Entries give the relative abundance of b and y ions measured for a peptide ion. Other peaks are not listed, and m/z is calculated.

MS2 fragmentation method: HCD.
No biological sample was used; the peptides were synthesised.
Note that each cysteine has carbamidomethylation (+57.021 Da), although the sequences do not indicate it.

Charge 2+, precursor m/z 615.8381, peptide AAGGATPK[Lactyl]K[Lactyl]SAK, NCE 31
143.081 30 b2
147.113 23 y1
200.103 15 b3
218.150 11 y2
257.124 26 b4
305.182 4 y3
328.162 12 b5
401.737 12 y6++
429.209 3 b6
452.261 18 y7++
505.298 16 y4
516.290 4 y9++
542.785 8 b11++
544.801 3 y10++
705.414 3 y5
802.467 100 y6
903.515 32 y7
974.552 12 y8
1031.573 6 y9
1084.563 1 b11
1088.595 7 y10

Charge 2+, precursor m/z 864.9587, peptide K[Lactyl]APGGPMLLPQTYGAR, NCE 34
175.119 7 y1
272.160 8 b2
303.178 3 y3
369.213 3 b3
426.235 1 b4
466.241 2 y4
483.256 3 b5
567.289 3 y5
623.834 2 y11++
695.347 2 y6
711.349 2 b7
729.382 20 y14++
764.901 2 y15++
792.400 100 y7
824.433 1 b8
905.484 38 y8
1018.568 18 y9
1149.609 4 y10
1246.661 23 y11
1303.683 10 y12
1360.704 14 y13
1457.757 29 y14

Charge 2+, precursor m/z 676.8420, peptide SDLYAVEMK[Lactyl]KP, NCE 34
116.071 36 y1
203.066 43 b2
244.166 78 y2
316.150 100 b3
444.282 17 y3
479.214 19 b4
550.251 28 b5
575.322 15 y4
704.365 32 y5
778.362 8 b7
803.433 22 y6
874.470 46 y7
1037.534 15 y8
1109.518 7 b9

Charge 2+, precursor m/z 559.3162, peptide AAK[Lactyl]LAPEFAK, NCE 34
143.081 13 b2
147.113 12 y1
218.150 12 y2
343.198 96 b3
365.218 31 y3
456.282 6 b4
488.279 9 y8++
494.261 6 y4
523.798 2 y9++
527.319 2 b5
591.314 100 y5
662.351 94 y6
753.414 1 b7
775.435 84 y7
975.551 18 y8
1046.588 2 y9